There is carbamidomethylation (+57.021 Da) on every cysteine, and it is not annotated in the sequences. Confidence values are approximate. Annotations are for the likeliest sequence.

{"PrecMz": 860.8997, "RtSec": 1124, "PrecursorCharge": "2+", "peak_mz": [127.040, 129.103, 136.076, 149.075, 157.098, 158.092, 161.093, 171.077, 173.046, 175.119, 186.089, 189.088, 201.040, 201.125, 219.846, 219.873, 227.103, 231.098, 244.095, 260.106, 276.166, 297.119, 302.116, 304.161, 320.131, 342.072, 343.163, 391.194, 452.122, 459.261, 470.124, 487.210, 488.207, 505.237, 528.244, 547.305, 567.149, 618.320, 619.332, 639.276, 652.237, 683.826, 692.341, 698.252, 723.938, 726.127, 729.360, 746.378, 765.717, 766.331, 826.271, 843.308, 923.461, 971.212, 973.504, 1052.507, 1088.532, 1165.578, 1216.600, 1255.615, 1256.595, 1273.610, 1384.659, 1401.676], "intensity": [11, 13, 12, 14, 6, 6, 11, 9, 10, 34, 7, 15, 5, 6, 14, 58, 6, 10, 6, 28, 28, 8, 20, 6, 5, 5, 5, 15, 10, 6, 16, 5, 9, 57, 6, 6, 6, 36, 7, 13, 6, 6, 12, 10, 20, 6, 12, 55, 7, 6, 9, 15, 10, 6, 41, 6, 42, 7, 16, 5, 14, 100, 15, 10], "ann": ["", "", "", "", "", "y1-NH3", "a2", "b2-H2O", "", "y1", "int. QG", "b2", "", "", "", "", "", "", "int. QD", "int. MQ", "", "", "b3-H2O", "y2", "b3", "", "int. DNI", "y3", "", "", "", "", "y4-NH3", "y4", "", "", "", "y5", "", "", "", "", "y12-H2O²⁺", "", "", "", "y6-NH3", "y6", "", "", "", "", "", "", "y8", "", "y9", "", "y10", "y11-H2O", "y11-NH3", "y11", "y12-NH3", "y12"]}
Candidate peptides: {"STMQGQDNIQINSER": "99%"}
PTMs: none | Theoretical neutral mass: 1719.7846 Da | Precursor error: +0.1 ppm | Explained intensity: 60% | From protein: Major facilitator superfamily-related transporter, putative (PF3D7_0914700, Q8I305) | Location: 243-257 | Order not shown by the fragments: S1-T2, N8-I9

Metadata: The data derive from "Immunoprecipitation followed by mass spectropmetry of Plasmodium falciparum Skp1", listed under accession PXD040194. Origin (species): Plasmodium falciparum 3D7. The sample was digested using trypsin. Spectra were acquired by HCD fragmentation; the instrument was Q Exactive HF.